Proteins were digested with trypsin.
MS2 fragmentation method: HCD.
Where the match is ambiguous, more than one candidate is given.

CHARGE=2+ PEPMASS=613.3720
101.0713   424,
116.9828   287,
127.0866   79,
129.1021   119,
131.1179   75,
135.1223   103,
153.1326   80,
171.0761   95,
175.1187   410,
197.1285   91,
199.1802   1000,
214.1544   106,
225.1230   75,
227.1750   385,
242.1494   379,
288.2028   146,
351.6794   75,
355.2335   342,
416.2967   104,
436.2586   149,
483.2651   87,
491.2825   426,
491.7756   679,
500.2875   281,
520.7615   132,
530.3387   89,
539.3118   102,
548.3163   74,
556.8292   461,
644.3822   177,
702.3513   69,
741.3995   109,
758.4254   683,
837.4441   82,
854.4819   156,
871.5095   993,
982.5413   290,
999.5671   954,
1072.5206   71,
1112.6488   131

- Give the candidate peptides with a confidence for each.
  ILQLNNNKIR, firm, 99%

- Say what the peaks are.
  101.0713 [immonium Q], 175.1187 [y1], 199.1802 [a2], 214.1544 [internal LQ-CO], 227.1750 [b2], 242.1494 [internal LQ], 288.2028 [y2], 355.2335 [b3], 416.2967 [y3], 436.2586 [y7(2+)], 491.7756 [y8-NH3(2+)], 500.2875 [y8(2+)], 530.3387 [y4], 548.3163 [y9-NH3(2+)], 556.8292 [y9(2+)], 644.3822 [y5], 741.3995 [y6-NH3], 758.4254 [y6], 854.4819 [y7-NH3], 871.5095 [y7], 982.5413 [y8-NH3], 999.5671 [y8], 1112.6488 [y9]

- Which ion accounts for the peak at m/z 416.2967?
  At m/z 416.2967: y3, corresponding to the last 3 residues (KIR), charge 1+.